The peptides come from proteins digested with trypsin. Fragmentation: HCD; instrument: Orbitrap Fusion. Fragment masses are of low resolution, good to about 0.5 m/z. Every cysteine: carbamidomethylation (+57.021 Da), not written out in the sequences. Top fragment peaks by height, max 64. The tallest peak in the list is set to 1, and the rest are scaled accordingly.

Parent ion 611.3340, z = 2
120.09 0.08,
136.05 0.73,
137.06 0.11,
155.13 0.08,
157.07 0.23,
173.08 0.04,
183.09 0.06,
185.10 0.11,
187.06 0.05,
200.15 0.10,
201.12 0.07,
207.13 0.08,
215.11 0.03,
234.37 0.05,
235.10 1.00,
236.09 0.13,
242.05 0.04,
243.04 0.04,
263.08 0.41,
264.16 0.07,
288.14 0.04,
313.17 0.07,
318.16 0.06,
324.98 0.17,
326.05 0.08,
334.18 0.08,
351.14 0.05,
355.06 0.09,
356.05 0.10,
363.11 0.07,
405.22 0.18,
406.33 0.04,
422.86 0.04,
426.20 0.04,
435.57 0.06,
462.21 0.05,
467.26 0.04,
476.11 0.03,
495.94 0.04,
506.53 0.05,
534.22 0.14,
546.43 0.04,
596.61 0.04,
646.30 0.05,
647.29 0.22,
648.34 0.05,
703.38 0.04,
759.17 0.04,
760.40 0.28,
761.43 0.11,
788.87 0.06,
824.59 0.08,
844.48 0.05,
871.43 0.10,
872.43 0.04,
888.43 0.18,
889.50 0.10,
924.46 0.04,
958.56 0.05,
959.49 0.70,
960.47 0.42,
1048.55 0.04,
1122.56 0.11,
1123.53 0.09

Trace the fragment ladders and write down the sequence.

The neutral mass of the precursor (m/z 611.3340, 2+) is 1220.653 Da.

y ladder (C-terminus first), start = water + proton (19.018):
y? 155.13: +136.11 = unidentified residues
y? 318.16: +163.03 = Y
y? 405.22: +87.06 = S
y? 534.22: +129.00 = E
y? 647.29: +113.07 = L/I
y? 760.40: +113.11 = L/I
y? 888.43: +128.03 = K/Q
y? 959.49: +71.06 = A
y? 1122.56: +163.07 = Y
Interval from the last y ion to the full peptide (MH+): 99.10 = V

We read the b series from the N-terminus, starting from a proton (1.007):
b2 263.08: +262.07 = a gap (could be D + F, or D + M(+15.99), or M + M, or V + Y, in either order)
b3 334.18: +71.10 = A
b4 462.21: +128.03 = K/Q

Sequence with mass gaps: VYA(K/Q)LLESY[136.11 Da]. Each L may be isoleucine.

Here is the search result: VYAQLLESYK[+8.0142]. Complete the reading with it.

The gap of 136.11 is K[+8.0142], calculated 136.109.
Total: 1220.653 Da calculated, 1220.653 Da from the precursor.

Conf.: firm, 99%
Annotation:
* 136.05 = immonium Y
* 155.13 = y1
* 235.10 = a2
* 263.08 = b2
* 318.16 = y2
* 334.18 = b3
* 405.22 = y3
* 406.33 = y3 13C
* 462.21 = b4
* 534.22 = y4
* 647.29 = y5
* 648.34 = y5 13C
* 760.40 = y6
* 761.43 = y6 13C
* 871.43 = y7-NH3
* 872.43 = y7-NH3 13C
* 888.43 = y7
* 889.50 = y7 13C
* 959.49 = y8
* 960.47 = y8 13C
* 1122.56 = y9
* 1123.53 = y9 13C